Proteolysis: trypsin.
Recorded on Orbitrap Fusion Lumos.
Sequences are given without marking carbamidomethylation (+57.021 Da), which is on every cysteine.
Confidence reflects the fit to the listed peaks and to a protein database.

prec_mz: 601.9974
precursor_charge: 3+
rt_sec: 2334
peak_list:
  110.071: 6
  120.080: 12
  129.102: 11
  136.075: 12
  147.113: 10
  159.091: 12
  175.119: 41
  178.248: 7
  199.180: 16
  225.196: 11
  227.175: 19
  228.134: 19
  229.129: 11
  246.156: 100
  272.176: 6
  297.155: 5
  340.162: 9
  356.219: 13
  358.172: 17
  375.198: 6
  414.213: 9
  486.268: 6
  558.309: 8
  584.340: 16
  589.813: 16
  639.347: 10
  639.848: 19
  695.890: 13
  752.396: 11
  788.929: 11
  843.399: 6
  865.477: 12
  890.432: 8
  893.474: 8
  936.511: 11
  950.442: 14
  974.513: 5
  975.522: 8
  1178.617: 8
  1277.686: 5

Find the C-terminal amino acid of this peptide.
Arginine, R.

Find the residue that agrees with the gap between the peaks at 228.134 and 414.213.
Taking the difference yields 186.079, in agreement with tryptophan (W), residue mass 186.079.

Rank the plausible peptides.
INWIVNQALGHHVFR
Probability: 99%

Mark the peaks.
110.071 immonium H | 120.080 immonium F | 159.091 immonium W | 175.119 y1 | 228.134 b2 | 414.213 b3 | 558.309 y4 | 589.813 y10^2 | 639.347 y11^2 | 695.890 y12^2 | 752.396 y6 | 788.929 y13^2 | 865.477 y7 | 936.511 y8 | 1178.617 y10 | 1277.686 y11

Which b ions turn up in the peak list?
b2 and b3.

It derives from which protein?
Gliding motility protein GldB (CUB97_01850, A0A2M8MB67), residues 201 to 215; the same sequence is also encoded elsewhere (other genes: 3).

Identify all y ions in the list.
y1, y4, y6, y7, y8, y10, y11, y12 and y13.

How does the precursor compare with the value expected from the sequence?
That is an error of +0.6 ppm, since the calculated m/z is 601.9970.